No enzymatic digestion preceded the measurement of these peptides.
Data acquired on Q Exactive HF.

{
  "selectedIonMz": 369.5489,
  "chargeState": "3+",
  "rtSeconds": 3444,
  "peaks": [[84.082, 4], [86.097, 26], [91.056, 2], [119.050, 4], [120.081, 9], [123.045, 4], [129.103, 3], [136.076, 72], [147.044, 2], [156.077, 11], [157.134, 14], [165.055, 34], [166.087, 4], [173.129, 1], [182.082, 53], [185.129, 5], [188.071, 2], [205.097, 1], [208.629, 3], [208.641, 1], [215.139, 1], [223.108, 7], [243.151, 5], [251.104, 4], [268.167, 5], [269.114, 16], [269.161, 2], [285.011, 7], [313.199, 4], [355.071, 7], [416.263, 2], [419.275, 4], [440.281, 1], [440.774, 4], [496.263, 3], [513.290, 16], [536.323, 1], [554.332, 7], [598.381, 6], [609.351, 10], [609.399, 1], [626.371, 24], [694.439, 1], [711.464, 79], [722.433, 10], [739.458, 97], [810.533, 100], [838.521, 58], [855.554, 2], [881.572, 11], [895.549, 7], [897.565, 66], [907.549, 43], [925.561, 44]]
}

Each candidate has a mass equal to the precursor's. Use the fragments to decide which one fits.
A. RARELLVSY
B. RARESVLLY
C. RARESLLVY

Candidate A. b and y ions matched to peaks: 7 for A, 3 for B and 3 for C.

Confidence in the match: confident
Matched peaks: {"y1 +Y": 182.08, "y2 +S": 269.11, "b4": 513.29, "b5 +L": 626.37, "b6 +L": 739.46, "b7 +V": 838.52, "b8 +S": 925.56, "y2-H2O": 251.10, "b4-NH3": 496.26, "b5-NH3": 609.35, "b6-NH3": 722.43, "b8-H2O": 907.55, "a5": 598.38, "a6": 711.46, "a7": 810.53, "a8": 897.57, "Imm-L/I": 86.10, "Imm-Y": 136.08}